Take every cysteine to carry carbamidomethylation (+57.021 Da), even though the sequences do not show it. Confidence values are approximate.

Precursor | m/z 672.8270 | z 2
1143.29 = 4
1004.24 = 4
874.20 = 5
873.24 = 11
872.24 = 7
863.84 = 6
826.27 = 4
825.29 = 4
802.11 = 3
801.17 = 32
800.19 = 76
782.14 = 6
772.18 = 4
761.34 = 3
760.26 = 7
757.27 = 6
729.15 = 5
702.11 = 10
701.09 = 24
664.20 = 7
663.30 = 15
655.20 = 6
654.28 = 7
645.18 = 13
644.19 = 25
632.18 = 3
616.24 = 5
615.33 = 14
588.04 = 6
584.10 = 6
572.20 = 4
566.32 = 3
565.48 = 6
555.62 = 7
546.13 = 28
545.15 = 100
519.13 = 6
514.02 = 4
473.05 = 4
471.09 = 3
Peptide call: DVEEDIVPLCR
Estimated confidence: 99%
PTMs: only the fixed ones
Elemental formula: C56H93N15O21S
Mass error: +0.2 ppm
Intensity explained: 72%
Cleavages seen: 5 of 10
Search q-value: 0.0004
From protein: NADP-dependent oxidoreductase domain-containing protein (KP509_12G090200, A0A8T2TQP6)
Protein positions: 168-178
Taxon: Ceratopteris richardii
Neutral mass: 1343.639 Da
Peak labels: 473.05 [b(4)], 545.15 [y(4)], 546.13 [y(4) iso1], 588.04 [b(5)], 615.33 [y(10)++], 644.19 [y(5)], 645.18 [y(5) iso1], 701.09 [b(6)], 702.11 [b(6) iso1], 757.27 [y(6)], 772.18 [a(7)], 782.14 [b(7)-H2O], 800.19 [b(7)], 801.17 [b(7) iso1], 872.24 [y(7)]

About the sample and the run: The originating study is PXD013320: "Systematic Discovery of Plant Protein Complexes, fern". The material is from Ceratopteris richardii. The sample: run type: fraction series; material: frond extract; extract: native extract, size exclusion chromatography. Digestion of the proteins employed trypsin. Instrument | Orbitrap Fusion. Fragment masses are of low resolution, good to about 0.5 m/z.